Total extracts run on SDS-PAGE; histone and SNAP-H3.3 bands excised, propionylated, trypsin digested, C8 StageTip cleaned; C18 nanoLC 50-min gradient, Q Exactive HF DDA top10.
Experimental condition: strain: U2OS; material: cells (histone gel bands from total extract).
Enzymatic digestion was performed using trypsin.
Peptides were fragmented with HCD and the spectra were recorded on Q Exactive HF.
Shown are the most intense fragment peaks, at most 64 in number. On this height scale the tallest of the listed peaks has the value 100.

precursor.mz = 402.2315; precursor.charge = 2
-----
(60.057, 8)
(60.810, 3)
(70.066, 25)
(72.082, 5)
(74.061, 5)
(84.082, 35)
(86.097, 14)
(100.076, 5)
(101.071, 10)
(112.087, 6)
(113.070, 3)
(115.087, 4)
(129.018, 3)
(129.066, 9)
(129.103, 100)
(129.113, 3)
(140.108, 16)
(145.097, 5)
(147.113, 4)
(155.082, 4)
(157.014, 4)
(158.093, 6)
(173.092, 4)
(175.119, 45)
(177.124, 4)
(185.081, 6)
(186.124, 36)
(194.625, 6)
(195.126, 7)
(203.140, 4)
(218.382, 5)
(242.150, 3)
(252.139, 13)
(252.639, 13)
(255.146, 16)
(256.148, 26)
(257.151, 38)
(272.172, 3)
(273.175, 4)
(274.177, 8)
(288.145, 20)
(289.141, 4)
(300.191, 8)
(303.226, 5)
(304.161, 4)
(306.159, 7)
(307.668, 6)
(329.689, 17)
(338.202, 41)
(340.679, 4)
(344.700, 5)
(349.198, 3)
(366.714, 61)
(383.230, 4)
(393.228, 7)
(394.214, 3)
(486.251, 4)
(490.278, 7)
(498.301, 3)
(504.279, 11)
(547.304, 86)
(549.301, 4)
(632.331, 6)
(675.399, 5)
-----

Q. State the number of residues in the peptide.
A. The peptide is 7 residues long.

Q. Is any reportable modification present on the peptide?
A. Yes, namely propionylation on K5.

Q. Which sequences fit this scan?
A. AGKGK(prop)MR
Confidence: 0.90

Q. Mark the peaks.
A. {"y1": 175.119, "y2": 306.159, "y3": 490.278, "y4": 547.304, "y5": 675.399, "y5 2+": 338.202, "y6 2+": 366.714, "b2": 129.066, "b5": 498.301, "y1-NH3": 158.093, "y5-NH3 2+": 329.689, "a2": 101.071, "precursor-H2O 2+": 393.228, "immonium K-NH3": 84.082, "immonium R-NH3": 112.087, "immonium R": 129.113}

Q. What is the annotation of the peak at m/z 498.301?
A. You are looking at b5 at m/z 498.301, which corresponds to the first 5 residues (AGKGK), charge 1+.

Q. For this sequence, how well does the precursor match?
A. The m/z calculates to 402.2314, so the error is +0.1 ppm.

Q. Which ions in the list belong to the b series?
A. b2 and b5.

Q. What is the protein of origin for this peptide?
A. Large ribosomal subunit protein uL4 (RPL4, P36578), residues 191 to 197.